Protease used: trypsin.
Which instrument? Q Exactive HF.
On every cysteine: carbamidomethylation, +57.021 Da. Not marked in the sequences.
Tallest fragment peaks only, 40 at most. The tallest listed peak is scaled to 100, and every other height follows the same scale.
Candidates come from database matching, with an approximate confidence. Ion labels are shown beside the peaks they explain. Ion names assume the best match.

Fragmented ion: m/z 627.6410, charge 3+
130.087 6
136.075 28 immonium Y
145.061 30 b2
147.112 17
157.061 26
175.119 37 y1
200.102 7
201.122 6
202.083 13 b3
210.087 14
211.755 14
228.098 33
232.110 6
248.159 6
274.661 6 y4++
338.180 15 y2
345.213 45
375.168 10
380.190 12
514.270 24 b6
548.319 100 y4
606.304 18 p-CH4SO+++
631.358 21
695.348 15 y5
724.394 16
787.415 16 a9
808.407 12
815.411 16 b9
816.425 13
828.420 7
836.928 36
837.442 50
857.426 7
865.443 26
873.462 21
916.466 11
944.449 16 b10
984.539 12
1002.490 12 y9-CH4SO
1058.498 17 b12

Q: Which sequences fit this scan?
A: SGGGVRPGFEGGQM[Oxidation]PLYR
P(correct): 0.99

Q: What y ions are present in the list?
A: y1, y2, y4 and y5.

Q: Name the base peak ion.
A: Peak m/z 548.319 -> y4: the last 4 residues (PLYR), charge 1+.

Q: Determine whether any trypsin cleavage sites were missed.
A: There are none.